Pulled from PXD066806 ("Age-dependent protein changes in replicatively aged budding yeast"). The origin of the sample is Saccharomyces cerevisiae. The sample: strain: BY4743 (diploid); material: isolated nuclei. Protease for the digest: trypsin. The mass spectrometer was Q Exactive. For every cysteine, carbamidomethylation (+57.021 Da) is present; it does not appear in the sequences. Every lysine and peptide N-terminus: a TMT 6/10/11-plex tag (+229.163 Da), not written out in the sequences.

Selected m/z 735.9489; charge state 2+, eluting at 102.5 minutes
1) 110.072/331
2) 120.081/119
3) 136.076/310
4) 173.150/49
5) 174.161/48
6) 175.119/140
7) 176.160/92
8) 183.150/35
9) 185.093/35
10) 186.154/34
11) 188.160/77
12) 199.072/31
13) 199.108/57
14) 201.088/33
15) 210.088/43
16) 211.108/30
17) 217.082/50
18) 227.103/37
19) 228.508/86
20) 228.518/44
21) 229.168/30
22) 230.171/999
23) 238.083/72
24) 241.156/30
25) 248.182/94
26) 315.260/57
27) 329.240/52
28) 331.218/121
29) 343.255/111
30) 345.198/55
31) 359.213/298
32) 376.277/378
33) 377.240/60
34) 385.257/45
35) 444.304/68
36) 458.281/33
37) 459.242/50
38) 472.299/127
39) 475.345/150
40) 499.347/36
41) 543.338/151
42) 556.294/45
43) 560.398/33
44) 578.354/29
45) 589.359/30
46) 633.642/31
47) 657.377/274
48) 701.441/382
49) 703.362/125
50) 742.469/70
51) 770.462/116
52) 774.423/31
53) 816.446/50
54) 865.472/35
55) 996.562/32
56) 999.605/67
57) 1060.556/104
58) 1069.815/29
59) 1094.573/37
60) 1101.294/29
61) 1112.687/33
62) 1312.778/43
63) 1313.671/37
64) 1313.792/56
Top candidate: EIANLPEVK
Certainty: almost certain
Modified residues: only the fixed ones
Formula: C61[13C]8H117N13[15N]2O19
Calculated mass: 1469.8859 Da
Precursor mass error: -1.8 ppm
Share of listed intensity explained: 51%
Cleavages seen: 7 of 8
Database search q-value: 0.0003
Protein match: Ribonucleoside-diphosphate reductase small chain 2 (RNR4, P49723)
Position in protein: 150-158
Organism: Saccharomyces cerevisiae
Measured neutral mass: 1469.883 Da
Peaks accounted for: tag ion = 230.17, a1 = 331.22, b1 = 359.21, y1 = 376.28, a2 = 444.30, b2 = 472.30, y2 = 475.35, b3 = 543.34, b4 = 657.38, y4 = 701.44, a5 = 742.47, b5 = 770.46, b7 = 996.56, y7 = 999.61, y8 = 1112.69